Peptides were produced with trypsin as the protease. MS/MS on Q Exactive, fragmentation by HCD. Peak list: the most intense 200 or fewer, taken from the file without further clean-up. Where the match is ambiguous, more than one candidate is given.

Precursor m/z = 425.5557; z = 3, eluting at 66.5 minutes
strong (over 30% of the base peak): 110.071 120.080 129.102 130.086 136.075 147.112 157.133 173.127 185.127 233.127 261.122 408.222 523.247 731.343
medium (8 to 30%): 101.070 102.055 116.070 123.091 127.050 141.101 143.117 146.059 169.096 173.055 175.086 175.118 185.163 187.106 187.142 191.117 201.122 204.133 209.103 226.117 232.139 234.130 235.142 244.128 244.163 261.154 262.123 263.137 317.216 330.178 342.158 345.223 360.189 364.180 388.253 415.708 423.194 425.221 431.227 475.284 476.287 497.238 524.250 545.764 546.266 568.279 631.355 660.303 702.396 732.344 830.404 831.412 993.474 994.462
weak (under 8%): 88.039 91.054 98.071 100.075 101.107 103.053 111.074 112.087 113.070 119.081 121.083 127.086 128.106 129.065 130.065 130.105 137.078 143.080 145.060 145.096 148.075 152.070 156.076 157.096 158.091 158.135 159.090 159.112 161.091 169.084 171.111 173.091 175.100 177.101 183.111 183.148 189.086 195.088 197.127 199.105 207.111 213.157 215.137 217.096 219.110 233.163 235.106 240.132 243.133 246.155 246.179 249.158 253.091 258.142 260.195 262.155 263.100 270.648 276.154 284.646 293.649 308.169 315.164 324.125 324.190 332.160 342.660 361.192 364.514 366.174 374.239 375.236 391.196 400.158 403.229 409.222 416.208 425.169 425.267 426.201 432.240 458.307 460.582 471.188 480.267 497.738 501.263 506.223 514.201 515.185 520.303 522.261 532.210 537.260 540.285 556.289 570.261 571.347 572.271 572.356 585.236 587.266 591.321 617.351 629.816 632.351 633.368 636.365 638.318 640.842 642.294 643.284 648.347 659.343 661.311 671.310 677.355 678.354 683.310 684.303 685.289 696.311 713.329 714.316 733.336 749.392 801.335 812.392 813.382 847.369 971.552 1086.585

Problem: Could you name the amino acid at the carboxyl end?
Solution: The residue is lysine (K).

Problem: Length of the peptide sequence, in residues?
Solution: 11 amino acid residues.

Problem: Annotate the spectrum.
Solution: 101.107 = immonium K; 110.071 = immonium H; 111.074 = immonium H iso1; 120.080 = immonium F; 121.083 = immonium F iso1; 129.102 = y1-H2O; 130.086 = y1-NH3; 130.105 = y1-H2O iso1; 136.075 = immonium Y; 137.078 = immonium Y iso1; 141.101 = AP-CO internal; 143.117 = VA-CO internal; 147.112 = y1; 157.133 = a2; 158.135 = a2 iso1; 169.096 = AP internal; 171.111 = VA internal; 185.127 = b2; 209.103 = AH internal; 233.127 = PY-CO internal; 234.130 = PY-CO internal iso1; 235.106 = N(+0.98)F-CO internal; 235.142 = YV-CO internal; 244.128 = y2-NH3; 253.091 = HN(+0.98) internal; 261.122 = PY internal; 261.154 = y2; 262.123 = PY internal iso1; 262.155 = y2 iso1; 263.100 = N(+0.98)F internal; 263.137 = YV internal; 308.169 = VAH internal; 324.125 = AHN(+0.98) internal; 332.160 = APY internal; 360.189 = PYV internal; 361.192 = PYV internal iso1; 364.180 = y9 3+; 364.514 = y9 3+ iso1; 366.174 = y6 2+; 391.196 = y3-NH3; 400.158 = HN(+0.98)F internal; 408.222 = y3; 409.222 = y3 iso1; 415.708 = y7 2+; 416.208 = y7 2+ iso1; 423.194 = VAHN(+0.98) internal; 431.227 = APYV internal; 497.238 = y8 2+; 497.738 = y8 2+ iso1; 506.223 = y4-NH3; 514.201 = HN(+0.98)FN internal; 523.247 = y4; 524.250 = y4 iso1; 537.260 = y9-NH3 2+; 545.764 = y9 2+; 546.266 = y9 2+ iso1; 568.279 = PYVAH internal; 643.284 = y5-NH3; 660.303 = y5; 661.311 = y5 iso1; 683.310 = PYVAHN(+0.98) internal; 714.316 = y6-NH3; 731.343 = y6; 732.344 = y6 iso1; 813.382 = y7-NH3; 830.404 = y7; 831.412 = y7 iso1; 993.474 = y8

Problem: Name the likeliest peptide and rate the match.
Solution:
#1 IAPYVAHN(+0.98)FNK, probability 99%